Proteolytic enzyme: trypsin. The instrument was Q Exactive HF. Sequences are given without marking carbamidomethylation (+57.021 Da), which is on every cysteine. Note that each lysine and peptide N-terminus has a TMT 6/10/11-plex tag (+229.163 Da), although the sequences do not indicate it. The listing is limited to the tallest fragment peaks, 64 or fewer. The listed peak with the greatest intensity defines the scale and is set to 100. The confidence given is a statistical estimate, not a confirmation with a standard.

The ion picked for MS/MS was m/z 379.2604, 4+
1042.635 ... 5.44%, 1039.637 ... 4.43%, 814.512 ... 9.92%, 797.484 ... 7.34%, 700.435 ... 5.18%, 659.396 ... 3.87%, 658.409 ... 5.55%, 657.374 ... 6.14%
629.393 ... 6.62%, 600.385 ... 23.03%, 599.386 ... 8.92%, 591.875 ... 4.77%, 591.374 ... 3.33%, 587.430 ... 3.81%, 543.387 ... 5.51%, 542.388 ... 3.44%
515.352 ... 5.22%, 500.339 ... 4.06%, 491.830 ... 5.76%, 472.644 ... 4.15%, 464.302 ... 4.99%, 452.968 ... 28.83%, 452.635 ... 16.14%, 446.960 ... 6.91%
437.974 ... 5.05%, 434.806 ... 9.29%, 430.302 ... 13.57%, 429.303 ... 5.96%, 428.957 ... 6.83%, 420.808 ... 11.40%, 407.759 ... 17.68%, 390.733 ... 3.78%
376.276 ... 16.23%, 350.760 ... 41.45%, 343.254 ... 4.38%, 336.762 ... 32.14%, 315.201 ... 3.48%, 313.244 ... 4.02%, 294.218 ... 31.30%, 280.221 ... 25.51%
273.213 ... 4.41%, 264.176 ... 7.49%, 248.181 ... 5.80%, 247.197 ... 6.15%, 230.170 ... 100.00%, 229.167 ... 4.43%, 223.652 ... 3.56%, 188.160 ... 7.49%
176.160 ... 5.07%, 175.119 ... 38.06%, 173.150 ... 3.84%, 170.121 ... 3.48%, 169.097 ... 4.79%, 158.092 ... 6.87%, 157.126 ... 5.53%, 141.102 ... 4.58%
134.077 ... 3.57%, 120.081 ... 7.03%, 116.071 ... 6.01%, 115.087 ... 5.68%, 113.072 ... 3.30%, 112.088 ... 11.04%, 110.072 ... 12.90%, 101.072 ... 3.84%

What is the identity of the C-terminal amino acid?
Arginine (R)

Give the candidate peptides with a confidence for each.
KIPANKR
ID confidence: very strong

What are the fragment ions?
tag ion (230.170); b2^2+ (350.760); y1 (175.119); b1^2+ (294.218); y5^2+ (407.759); immonium R-17 (112.088); y5 (814.512); b4^2+ (434.806); y5-17 (797.484); y1-17 (158.092); y3-17 (629.393); b5^2+ (491.830); y2-17 (515.352); y4-17 (700.435); y6^2+ (464.302); b1 (587.430); y3-17^2+ (315.201)